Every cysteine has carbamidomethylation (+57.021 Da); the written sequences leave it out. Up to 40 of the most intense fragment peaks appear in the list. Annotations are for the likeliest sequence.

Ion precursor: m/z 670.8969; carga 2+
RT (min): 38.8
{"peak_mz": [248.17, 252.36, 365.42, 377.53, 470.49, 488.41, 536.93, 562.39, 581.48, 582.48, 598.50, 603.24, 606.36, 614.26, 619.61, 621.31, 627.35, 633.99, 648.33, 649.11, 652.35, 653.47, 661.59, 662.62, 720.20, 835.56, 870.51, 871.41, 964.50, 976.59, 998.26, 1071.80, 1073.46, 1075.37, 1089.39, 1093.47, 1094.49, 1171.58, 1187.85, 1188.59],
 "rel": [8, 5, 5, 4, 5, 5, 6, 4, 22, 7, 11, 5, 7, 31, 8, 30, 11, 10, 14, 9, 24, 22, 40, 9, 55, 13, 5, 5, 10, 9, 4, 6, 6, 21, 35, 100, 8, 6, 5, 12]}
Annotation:
mz,ion
252.36,y2
365.42,y3
606.36,y5
720.20,y6
835.56,y7
964.50,y8
1093.47,y9
614.26,y10^2+
248.17,b2
621.31,b5
976.59,b8
1089.39,b9
1188.59,b10
488.41,b4-18
603.24,b5-18
1171.58,b10-17
661.59,parent-18^2+
1094.49,y9 isotope
Matches:
#1 IK[+6.0201]EEDNQLIVK[+6.0201] - high
Mods: a heavy SILAC label on K2 and a heavy SILAC label on K11; Molecular formula: C46[13C]12H101N15O20; Precursor mass error: +3.2 ppm; Matched intensity: 64%; Bonds covered: 9 of 10; Source protein: CD82 antigen (Cd82, P40237); Organism: Mus musculus; Observed mass: 1339.779 Da

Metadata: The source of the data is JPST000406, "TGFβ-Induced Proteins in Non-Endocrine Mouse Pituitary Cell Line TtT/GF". The origin of the sample is Mus musculus. Recorded for this sample: strain: TtT/GF; material: cultured cells; silac mix: vehicle (light) and SB431542 TGFβ receptor I inhibitor (heavy); fraction: fraction 5. The enzyme used for digestion was trypsin. Instrument of acquisition: LTQ Orbitrap. MS2 resolution: low (0.5 m/z tolerance).